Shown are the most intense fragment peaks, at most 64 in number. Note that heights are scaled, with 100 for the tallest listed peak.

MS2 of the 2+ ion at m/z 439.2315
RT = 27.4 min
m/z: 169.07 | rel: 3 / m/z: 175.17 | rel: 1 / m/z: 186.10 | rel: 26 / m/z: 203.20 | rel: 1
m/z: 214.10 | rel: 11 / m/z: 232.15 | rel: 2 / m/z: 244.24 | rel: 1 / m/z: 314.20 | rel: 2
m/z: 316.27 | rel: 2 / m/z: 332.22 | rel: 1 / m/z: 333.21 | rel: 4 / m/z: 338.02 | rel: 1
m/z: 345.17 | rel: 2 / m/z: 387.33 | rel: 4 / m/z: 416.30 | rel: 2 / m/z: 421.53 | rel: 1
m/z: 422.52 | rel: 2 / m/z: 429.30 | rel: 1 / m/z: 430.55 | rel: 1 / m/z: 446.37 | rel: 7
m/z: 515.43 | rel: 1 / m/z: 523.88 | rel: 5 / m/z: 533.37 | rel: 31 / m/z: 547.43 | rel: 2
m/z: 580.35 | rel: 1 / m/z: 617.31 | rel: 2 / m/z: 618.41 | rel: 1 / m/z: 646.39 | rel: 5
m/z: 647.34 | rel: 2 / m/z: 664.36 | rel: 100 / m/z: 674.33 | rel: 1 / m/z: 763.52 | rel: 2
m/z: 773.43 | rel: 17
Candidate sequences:
* NVMSLTGR (0.99)
Modifications: none | Elemental formula: C35H64N12O12S | Matched intensity: 76% | Bonds covered: 7 of 7 | Observed mass: 876.448 Da
Ion assignments: {"175.17": "y1", "232.15": "y2", "333.21": "y3", "446.37": "y4", "533.37": "y5", "664.36": "y6", "763.52": "y7", "214.10": "b2", "345.17": "b3", "316.27": "y3-17", "186.10": "a2"}

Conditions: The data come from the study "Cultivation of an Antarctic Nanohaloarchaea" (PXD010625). Sample details: run type: fraction series; organism: Candidatus Nanohaloarchaeum antarcticus with Halorubrum lacusprofundi (enrichment co-culture); material: cells (whole cell protein extract); extract: SDS-PAGE gel slice, in-gel trypsin digest; fraction: gel slice 175-315 kDa. The proteins underwent trypsin digestion. These spectra were measured on Orbitrap Fusion Lumos. Fragment m/z values are accurate only to about 0.5.